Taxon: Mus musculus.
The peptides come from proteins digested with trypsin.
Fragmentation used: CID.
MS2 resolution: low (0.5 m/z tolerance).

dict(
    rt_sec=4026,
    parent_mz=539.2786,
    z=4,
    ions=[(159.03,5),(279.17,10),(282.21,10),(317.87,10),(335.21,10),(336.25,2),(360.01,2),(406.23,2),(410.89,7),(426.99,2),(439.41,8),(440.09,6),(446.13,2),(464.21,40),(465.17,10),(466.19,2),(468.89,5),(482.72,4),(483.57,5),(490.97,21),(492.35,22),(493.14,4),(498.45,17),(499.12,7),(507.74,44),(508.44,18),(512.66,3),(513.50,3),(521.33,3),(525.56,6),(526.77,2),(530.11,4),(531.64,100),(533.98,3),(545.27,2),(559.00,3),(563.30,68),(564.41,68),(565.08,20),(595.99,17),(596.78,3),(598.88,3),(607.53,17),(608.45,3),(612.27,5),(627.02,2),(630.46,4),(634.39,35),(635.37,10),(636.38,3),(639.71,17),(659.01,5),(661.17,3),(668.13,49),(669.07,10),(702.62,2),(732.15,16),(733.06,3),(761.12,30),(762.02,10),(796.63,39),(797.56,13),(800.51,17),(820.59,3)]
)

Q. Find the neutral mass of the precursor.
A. 2153.085 Da. Working: subtract the proton mass 1.00728 from the m/z, then multiply by 4.

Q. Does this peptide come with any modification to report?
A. Yep: a TMT 6/10/11-plex tag on K2 and carbamidomethylation on C15.

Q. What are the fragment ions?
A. 335.21 is y2 +C(+57.02)R; 464.21 is y3 +E; 563.30 is y4 +V; 282.21 is y4²⁺; 634.39 is y5 +A; 317.87 is y5²⁺; 482.72 is y8²⁺ +SGW; 490.97 is b6²⁺; 595.99 is b8²⁺ +PI; 639.71 is b9²⁺ +S; 668.13 is b10²⁺ +G; 761.12 is b11²⁺ +W; 507.74 is b11³⁺; 796.63 is b12²⁺ +A; 531.64 is b12³⁺; 607.53 is b14³⁺ +VE; 545.27 is y4-H2O; 465.17 is y3 M+1; 635.37 is y5 M+1

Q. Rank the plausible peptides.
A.
1) HK(+229.16)QEDIPISGWAVEC(+57.02)R: secure

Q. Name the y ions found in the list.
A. y2, y3, y4, y5 and y8.